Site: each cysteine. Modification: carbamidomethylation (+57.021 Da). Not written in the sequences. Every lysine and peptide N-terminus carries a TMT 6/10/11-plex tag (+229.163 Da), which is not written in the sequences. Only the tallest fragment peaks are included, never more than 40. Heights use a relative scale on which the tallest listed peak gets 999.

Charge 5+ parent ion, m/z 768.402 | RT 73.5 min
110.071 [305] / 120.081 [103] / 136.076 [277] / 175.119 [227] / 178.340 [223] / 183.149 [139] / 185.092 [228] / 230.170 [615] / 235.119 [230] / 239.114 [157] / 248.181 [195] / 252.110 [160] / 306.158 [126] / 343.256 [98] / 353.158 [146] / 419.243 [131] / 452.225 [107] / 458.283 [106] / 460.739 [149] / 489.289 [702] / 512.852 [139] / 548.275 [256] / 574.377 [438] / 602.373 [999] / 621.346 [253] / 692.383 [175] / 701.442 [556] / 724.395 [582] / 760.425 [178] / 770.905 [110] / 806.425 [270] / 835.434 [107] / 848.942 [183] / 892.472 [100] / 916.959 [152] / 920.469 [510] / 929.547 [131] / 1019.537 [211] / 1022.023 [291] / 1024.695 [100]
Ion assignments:
m/z 770.905: y14²⁺
m/z 835.434: y15²⁺
m/z 916.959: y16²⁺
m/z 1022.023: y18²⁺
m/z 489.289: b3
m/z 602.373: b4
m/z 701.442: b5
m/z 929.547: b7
m/z 848.942: b15²⁺
m/z 574.377: a4
m/z 306.158: int. PHA
m/z 353.158: int. THN
m/z 452.225: int. VTHN
m/z 110.071: H immonium
m/z 136.076: Y immonium
m/z 230.170: cleaved tag
Candidate sequences:
1. TTGIVLDSGDGVTHNVPIYEGYALPHAIMRLDLA [0.90]
Chemical formula: C169[13C]4H274N43[15N]O52S | Monoisotopic mass: 3836.9974 Da | Share of listed intensity explained: 52% | Bond coverage: 9 of 33 | Peptide ends: one end was not made by the enzyme | Stretches of unproven order: T1-G3, L6-D7, S8-N15, P17-I18, G21-A34

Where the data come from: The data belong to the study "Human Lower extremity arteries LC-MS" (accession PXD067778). Species of origin: Homo sapiens. Sample details: material: lower extremity artery. Proteolytic enzyme: trypsin. Fragmentation was carried out by HCD, with TripleTOF 5600 as the instrument.